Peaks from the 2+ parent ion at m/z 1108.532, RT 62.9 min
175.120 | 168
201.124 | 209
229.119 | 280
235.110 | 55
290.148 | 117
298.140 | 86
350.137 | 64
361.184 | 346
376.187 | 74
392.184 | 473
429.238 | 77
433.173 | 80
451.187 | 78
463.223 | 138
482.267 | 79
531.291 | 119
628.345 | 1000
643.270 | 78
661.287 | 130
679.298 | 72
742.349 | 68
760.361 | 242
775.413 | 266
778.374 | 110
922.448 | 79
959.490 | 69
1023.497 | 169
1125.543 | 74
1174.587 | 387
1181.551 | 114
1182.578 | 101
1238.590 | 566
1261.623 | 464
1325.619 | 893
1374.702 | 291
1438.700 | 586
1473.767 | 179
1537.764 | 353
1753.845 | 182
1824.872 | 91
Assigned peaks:
y1	175.120
a2	201.124
b2	229.119
YA internal	235.110
y2	290.148
YAN(deam) internal	350.137
y3	361.184
b3	392.184
N(deam)TVL internal	429.238
YAN(deam)T internal	451.187
b4	463.223
y5	531.291
y6	628.345
b6-H2O	661.287
b6	679.298
b7-H2O	760.361
y7	775.413
b7	778.374
y8	922.448
y9	1023.497
y12-CH4SO	1174.587
y12	1238.590
y13-CH4SO	1261.623
y13	1325.619
y14-CH4SO	1374.702
y14	1438.700
y15-CH4SO	1473.767
y15	1537.764
y17	1753.845
y18	1824.872
Leading candidate: DLYAN(deam)TVLSGGTTM(ox)FPGIADR
Assignment confidence: probable
Monoisotopic mass: 2215.0467 Da
Cleavages seen: 15 of 20
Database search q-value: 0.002
Precursor neutral mass: 2215.049 Da

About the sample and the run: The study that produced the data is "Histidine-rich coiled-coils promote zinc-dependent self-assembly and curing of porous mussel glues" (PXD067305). The biological material was derived from Mytilus edulis. Proteins were subjected to digestion with trypsin. Which instrument? Orbitrap Fusion.